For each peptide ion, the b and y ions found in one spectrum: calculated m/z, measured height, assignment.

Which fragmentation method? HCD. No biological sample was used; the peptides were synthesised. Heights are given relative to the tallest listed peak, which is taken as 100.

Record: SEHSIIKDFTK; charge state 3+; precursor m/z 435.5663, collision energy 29
147.113	31	y1
217.082	25	b2
248.160	22	y2
319.679	13	y5++
354.141	22	b3
376.221	11	y6++
395.229	30	y3
398.222	3	b7++
441.173	37	b4
455.735	15	b8++
476.279	21	y8++
510.256	75	y4
529.269	6	b9++
544.809	100	y9++
554.257	47	b5
579.793	7	b10++
609.330	14	y10++
638.351	66	y5
667.341	26	b6
751.435	20	y6
864.519	11	y7
910.463	2	b8
951.551	17	y8

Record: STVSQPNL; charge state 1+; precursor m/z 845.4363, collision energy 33
189.087	13	b2
246.145	18	y2
288.155	10	b3
343.198	100	y3
375.187	12	b4
471.256	2	y4
503.246	3	b5

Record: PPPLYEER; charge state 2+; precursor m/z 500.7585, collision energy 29
175.119	4	y1
195.113	7	b2
304.162	9	y2
403.706	24	y6++
433.204	2	y3
452.232	100	y7++
596.267	11	y4
697.356	2	b6
709.352	8	y5
806.404	54	y6
903.457	19	y7

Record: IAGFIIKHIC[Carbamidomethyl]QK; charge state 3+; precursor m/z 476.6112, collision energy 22
185.128	17	b2
242.150	2	b3
343.176	2	y5++
389.218	1	b4
463.766	2	y7++
520.308	6	y8++
577.331	3	b10++
593.842	4	y9++
622.353	100	y10++
657.871	79	y11++
685.345	3	y5

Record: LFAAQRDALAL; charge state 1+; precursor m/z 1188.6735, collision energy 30
261.160	7	b2
332.197	16	b3
403.234	7	b4
531.293	6	b5
658.388	6	y6
687.394	24	b6
786.447	9	y7
802.421	51	b7
857.484	6	y8
873.458	11	b8
928.521	9	y9
986.542	16	b9
1057.579	33	b10
1075.589	100	y10

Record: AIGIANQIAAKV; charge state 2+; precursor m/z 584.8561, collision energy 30
118.086	5	y1
185.128	45	b2
242.150	70	b3
246.181	21	y2
317.218	15	y3
355.234	12	b4
388.255	25	y4
426.271	5	b5
492.795	3	y10++
501.340	11	y5
549.338	3	y11++
629.398	6	y6
668.373	10	b7
743.441	28	y7
781.457	3	b8
814.478	93	y8
852.494	3	b9
927.562	10	y9
984.584	100	y10

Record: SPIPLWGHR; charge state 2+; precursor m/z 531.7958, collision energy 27
175.119	3	y1
185.092	24	b2
298.176	19	b3
369.199	4	y3
383.211	32	y6++
395.229	1	b4
439.753	8	y7++
488.280	2	y8++
555.279	9	y4
668.363	4	y5
765.415	100	y6
878.500	6	y7

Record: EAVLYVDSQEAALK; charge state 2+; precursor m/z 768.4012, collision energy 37
147.113	9	y1
201.087	100	b2
260.197	9	y2
300.155	53	b3
331.234	12	y3
402.271	19	y4
413.239	6	b4
531.314	9	y5
576.303	1	b5
659.372	2	y6
746.404	13	y7
861.431	18	y8
960.500	17	y9
1123.563	14	y10
1236.647	5	y11

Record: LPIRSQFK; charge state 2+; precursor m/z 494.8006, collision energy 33
147.113	23	y1
211.144	5	b2
294.181	8	y2
348.214	2	b6++
389.732	1	y6++
438.259	100	y7++
480.329	2	b4
509.272	3	y4
567.361	2	b5
665.373	6	y5
695.420	14	b6
778.457	17	y6
842.488	10	b7
875.510	38	y7